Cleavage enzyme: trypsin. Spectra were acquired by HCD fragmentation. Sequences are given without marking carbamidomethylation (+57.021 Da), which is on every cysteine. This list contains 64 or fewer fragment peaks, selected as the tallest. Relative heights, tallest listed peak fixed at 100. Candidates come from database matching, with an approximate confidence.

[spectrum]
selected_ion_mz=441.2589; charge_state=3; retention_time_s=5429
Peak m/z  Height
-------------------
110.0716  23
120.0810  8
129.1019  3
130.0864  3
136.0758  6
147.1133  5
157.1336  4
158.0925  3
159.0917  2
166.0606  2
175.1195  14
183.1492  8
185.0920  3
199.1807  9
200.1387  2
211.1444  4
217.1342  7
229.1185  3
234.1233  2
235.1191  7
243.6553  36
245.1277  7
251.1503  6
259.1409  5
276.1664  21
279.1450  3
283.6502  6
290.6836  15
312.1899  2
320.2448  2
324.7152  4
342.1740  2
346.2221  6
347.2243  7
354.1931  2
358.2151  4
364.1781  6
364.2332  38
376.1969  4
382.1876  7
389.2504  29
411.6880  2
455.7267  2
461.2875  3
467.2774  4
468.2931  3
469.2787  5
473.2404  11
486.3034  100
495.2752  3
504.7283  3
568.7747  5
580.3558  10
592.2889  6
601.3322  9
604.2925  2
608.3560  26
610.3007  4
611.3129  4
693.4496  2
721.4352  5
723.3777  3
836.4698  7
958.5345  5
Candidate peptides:
1) LIHPFIDPLTR, probability 0.99
Mods: none; Molecular formula: C63H100N16O15; Calculated mass: 1320.7554 Da; Intensity explained: 77%; Measured neutral mass: 1320.755 Da
Interpreted peaks: y4+ = 486.30, b3+ = 364.23, y4++ = 243.66, y3+ = 389.25, b5+ = 608.36, immonium H = 110.07, y2+ = 276.17, y1+ = 175.12, internal PFID = 473.24, a2+ = 199.18, y5+ = 601.33, immonium F = 120.08, internal PL-CO = 183.15, internal HP = 235.12, internal HPF = 382.19, internal PF-CO = 217.13, internal PF = 245.13, b7+ = 836.47, b3-H2O+ = 346.22, internal IH = 251.15, y2-NH3+ = 259.14, y4-NH3+ = 469.28, b6+ = 721.44, y8+ = 958.53, internal PL = 211.14, internal PFI = 358.22, y4-H2O+ = 468.29, b4+ = 461.29, y1-NH3+ = 158.09, internal ID = 229.12, internal IHPF = 495.28, a6+ = 693.45, internal PLT = 312.19